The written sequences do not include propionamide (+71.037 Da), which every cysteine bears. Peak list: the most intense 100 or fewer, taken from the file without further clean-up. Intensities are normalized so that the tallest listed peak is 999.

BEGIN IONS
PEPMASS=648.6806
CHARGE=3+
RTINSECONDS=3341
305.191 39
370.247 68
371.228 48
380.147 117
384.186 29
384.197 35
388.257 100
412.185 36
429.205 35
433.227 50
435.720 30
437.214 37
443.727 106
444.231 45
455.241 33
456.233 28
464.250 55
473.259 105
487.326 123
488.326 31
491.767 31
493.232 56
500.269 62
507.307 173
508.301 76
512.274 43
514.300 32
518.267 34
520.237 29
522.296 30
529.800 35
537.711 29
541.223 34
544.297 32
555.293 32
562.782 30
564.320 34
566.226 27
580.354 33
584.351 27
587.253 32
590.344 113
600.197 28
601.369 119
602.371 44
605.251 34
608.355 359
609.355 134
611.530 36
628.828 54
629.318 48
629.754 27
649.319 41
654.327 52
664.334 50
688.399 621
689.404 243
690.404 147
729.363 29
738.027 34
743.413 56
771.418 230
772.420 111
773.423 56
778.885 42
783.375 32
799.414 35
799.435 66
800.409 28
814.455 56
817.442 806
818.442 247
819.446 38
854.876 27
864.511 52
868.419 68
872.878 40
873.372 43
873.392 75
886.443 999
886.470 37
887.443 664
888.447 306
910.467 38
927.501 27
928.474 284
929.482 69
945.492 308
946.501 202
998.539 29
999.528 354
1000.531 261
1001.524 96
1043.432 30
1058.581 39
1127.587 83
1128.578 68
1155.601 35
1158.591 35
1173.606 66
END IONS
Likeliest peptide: [Gln->pyro-Glu]-QEFLEQKIQQELQTAK, tentative, 40%
Neutral mass: 1943.020 Da
Labelled peaks:
b7 886.443
y7 817.442
b7 13C 887.443
b8 999.528
y8 945.492
b7 13C2 888.447
y8-NH3 928.474
b8 13C 1000.531
y7 13C 818.442
y8 13C 946.501
b7(2+) 443.727
y8(2+) 473.259
b9 1127.587
y8-NH3 13C 929.482
internal QKI 370.247
b7-H2O 868.419
y7-H2O 799.435
b8(2+) 500.269
y8-H2O(2+) 464.250
b7(2+) 13C 444.231
y9 1058.581
y7 13C2 819.446
y9(2+) 529.800
internal FLEQ 518.267
b9-H2O(2+) 555.293
y8-H2O 927.501

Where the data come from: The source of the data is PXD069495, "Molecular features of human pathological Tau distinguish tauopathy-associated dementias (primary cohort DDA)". Material from Homo sapiens was analysed. Sample details: material: cerebral cortex; clinical group: Alzheimer disease; extract: sarkosyl-insoluble fraction. Protease used: trypsin. Analysis was carried out on timsTOF Pro.